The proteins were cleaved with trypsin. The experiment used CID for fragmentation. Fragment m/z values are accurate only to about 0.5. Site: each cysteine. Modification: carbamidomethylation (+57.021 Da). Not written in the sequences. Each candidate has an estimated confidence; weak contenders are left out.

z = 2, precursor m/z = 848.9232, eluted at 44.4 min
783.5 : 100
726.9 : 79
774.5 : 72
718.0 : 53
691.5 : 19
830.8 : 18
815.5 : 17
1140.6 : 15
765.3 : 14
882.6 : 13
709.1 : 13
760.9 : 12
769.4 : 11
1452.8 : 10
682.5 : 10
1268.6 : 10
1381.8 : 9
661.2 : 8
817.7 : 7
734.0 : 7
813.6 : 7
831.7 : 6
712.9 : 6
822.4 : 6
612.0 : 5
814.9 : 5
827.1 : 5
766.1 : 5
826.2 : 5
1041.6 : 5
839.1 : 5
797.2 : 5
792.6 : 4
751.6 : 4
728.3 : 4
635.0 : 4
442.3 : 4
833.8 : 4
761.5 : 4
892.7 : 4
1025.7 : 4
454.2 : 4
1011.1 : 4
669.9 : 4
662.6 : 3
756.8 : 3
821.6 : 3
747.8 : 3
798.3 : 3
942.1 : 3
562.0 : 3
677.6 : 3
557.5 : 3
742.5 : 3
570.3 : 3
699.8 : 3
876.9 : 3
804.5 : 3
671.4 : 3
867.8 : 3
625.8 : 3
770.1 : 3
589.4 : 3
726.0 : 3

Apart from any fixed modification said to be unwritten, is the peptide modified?
Nope.

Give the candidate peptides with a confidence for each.
THESDTGSPEVQIAIL [firm]

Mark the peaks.
557.5: y_5
570.3: b_5
671.4: b_6
682.5: b_13-H2O++
691.5: b_13++
718.0: b_14-H2O++
726.9: b_14++
728.3: b_7
774.5: b_15-H2O++
783.5: b_15++
815.5: b_8
882.6: y_8
1041.6: b_10
1140.6: b_11
1268.6: b_12
1381.8: b_13
1452.8: b_14

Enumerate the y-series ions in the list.
y5 and y8.

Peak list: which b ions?
b5, b6, b7, b8, b10, b11, b12, b13, b14 and b15.